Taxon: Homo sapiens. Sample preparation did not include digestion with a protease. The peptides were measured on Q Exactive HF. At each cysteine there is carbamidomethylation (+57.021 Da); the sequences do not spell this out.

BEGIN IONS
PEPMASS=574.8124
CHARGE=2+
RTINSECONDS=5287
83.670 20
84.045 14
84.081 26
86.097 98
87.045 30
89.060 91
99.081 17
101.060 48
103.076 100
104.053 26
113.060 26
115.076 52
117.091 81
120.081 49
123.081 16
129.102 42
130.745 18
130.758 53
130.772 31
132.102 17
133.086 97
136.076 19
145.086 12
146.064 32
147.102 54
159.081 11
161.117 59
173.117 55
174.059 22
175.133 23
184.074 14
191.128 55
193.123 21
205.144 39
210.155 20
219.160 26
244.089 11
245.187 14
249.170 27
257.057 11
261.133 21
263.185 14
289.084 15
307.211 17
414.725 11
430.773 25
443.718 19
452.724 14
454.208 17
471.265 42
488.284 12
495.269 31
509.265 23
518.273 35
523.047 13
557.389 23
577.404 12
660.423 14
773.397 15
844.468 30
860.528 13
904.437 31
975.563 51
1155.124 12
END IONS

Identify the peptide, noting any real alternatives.
(ac)-MDSLRKMLI (confidence 99%)

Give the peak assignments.
immonium K-NH3 (84.081); immonium L/I (86.097); immonium M (104.053); y1 (132.102); a1 (146.064); b1 (174.059); y2 (245.187); b2 (289.084); y7^2 (430.773); b7-H2O^2 (443.718); b7^2 (452.724); y8^2 (488.284); b8^2 (509.265); y5 (660.423); b6 (773.397); b7 (904.437); y8 (975.563)

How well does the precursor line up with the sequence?
The calculated value is m/z 574.8119, and the resulting error is +0.8 ppm.

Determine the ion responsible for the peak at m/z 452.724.
m/z 452.724 = b7^2; the first 7 residues (MDSLRKM), charge 2+.

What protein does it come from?
Ubiquinol-cytochrome-c reductase complex assembly factor 3 (UQCC3, Q6UW78), residues 1 to 9.